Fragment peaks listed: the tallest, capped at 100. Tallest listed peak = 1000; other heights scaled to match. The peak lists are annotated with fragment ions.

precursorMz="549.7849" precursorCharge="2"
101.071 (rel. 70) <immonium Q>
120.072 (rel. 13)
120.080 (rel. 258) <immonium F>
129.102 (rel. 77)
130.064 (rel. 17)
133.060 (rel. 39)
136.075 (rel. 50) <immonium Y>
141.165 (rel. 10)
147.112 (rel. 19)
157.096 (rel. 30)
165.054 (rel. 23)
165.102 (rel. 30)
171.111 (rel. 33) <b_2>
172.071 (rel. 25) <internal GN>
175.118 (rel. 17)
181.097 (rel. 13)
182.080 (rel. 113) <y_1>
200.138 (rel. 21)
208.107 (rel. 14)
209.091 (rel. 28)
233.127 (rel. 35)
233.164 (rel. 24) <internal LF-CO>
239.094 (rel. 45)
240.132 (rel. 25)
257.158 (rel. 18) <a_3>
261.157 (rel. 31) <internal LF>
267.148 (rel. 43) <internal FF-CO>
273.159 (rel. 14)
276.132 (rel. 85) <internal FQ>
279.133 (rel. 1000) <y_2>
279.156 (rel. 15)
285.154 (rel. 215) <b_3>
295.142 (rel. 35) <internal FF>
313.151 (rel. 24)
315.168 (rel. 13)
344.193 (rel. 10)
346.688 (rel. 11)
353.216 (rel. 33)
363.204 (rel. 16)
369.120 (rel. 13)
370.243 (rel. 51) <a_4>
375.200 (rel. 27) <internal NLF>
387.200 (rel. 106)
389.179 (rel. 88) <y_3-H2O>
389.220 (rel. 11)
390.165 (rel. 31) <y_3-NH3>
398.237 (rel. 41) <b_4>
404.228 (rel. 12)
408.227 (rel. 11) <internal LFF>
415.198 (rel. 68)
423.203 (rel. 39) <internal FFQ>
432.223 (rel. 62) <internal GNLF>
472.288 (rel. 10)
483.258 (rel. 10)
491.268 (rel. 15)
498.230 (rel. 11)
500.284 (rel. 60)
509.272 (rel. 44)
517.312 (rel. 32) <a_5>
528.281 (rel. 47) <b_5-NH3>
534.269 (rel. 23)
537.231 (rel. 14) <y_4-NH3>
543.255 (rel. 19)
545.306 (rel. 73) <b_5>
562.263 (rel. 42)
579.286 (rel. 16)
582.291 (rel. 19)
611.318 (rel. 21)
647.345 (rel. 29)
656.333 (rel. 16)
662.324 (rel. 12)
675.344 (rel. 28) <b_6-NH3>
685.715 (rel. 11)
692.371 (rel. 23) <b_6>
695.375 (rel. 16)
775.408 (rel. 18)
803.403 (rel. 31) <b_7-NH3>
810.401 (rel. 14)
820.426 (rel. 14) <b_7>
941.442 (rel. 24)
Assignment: IGNLFFQPY - high, 99%
PTMs: none; Molecular formula: C55H75N11O13; Precursor mass error: +0.6 ppm; Share of listed intensity explained: 68%; Bond coverage: 7 of 8; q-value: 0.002; From protein: Cytochrome f (petA, P06246); Protein positions: 132-140; Organism: Marchantia polymorpha; Observed mass: 1097.555 Da; Cleavage: one end was not made by the enzyme; Stretches of unproven order: I1-G2

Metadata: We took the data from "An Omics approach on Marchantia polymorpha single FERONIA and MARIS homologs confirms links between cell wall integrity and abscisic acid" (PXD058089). Organism: Marchantia polymorpha. Sample conditions: run type: fraction series; material: thallus with rhizoids; pooled conditions: Tak-1, Tak-2, Mpfer-1, Mpmri-1; extract: strong cation exchange fractionation; fraction: SCX fraction 5. Proteins were digested with trypsin. MS/MS on Q Exactive Plus, fragmentation by HCD.